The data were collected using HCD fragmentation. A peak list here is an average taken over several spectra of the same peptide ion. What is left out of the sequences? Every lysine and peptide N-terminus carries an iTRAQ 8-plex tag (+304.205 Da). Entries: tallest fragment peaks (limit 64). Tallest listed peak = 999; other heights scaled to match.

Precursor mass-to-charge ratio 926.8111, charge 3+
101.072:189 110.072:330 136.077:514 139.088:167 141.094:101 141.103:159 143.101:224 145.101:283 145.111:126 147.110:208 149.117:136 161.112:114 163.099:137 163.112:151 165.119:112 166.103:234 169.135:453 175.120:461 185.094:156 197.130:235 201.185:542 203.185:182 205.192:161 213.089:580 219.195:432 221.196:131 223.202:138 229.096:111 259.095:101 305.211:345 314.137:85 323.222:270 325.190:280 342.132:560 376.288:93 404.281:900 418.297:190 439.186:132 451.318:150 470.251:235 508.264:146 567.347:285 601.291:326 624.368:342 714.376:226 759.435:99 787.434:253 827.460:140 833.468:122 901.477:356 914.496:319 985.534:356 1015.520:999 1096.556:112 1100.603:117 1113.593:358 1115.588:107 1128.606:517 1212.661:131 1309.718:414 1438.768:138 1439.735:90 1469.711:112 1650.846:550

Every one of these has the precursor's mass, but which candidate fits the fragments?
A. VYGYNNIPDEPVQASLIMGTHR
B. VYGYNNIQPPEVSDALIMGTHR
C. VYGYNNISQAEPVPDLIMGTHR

The answer is VYGYNNIPDEPVQASLIMGTHR, option A.

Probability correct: 99%
Labelled peaks: 101.07 = immonium Q | 110.07 = immonium H | 136.08 = immonium Y | 169.14 = PV-CO internal | 175.12 = y1 | 185.09 = PD-CO internal | 197.13 = PV internal | 213.09 = PD internal | 229.10 = NN internal | 305.21 = tag ion | 325.19 = NIP internal | 342.13 = PDE internal | 376.29 = a1 | 404.28 = b1 | 439.19 = PDEP internal | 470.25 = y4 | 567.35 = b2 | 601.29 = y5 | 624.37 = b3 | 714.38 = y6 | 759.44 = a4 | 787.43 = b4 | 827.46 = y7 | 901.48 = b5 | 914.50 = y8 | 985.53 = y9 | 1015.52 = b6 | 1096.56 = y10-NH3 | 1100.60 = a7 | 1113.59 = y10 | 1128.61 = b7 | 1212.66 = y11 | 1309.72 = y12 | 1438.77 = y13 | 1469.71 = b10 | 1650.85 = y15